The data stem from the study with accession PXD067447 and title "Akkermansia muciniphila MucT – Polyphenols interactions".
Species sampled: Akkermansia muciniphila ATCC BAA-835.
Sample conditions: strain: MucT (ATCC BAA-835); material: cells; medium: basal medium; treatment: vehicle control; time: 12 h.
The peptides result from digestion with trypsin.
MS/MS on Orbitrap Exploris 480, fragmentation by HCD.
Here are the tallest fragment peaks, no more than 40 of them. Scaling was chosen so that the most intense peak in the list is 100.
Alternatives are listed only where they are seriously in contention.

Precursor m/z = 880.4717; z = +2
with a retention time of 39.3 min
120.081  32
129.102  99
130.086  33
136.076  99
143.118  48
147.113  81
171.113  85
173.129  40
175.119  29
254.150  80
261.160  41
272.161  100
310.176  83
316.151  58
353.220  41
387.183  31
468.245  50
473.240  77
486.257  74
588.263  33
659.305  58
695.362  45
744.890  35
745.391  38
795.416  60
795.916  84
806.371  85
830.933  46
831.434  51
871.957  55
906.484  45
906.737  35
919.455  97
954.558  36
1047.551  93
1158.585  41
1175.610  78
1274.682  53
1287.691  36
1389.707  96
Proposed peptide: VATVDVQKLFADYYK
Estimated confidence: high
Modifications: none | Calculated mass: 1758.9192 Da | Observed mass: 1758.929 Da | Order taken from the database: none
Marked peaks:
120.081  32 = F immonium
129.102  99 = y_1-H2O
130.086  33 = y_1-NH3
136.076  99 = Y immonium
143.118  48 = a_2
147.113  81 = y_1
171.113  85 = b_2
173.129  40 = ?
175.119  29 = ?
254.150  80 = b_3-H2O
261.160  41 = int(LF)
272.161  100 = b_3
310.176  83 = y_2
316.151  58 = int(TVD)
353.220  41 = b_4-H2O
387.183  31 = ?
468.245  50 = b_5-H2O
473.240  77 = y_3
486.257  74 = b_5
588.263  33 = y_4
659.305  58 = y_5
695.362  45 = y_11++
744.890  35 = y_12++
745.391  38 = y_12++ isotope
795.416  60 = y_13++
795.916  84 = y_13++ isotope
806.371  85 = y_6
830.933  46 = y_14++
831.434  51 = y_14++ isotope
871.957  55 = parent-NH3++
906.484  45 = ?
906.737  35 = ?
919.455  97 = y_7
954.558  36 = b_9
1047.551  93 = y_8
1158.585  41 = y_9-NH3
1175.610  78 = y_9
1274.682  53 = y_10
1287.691  36 = b_12
1389.707  96 = y_11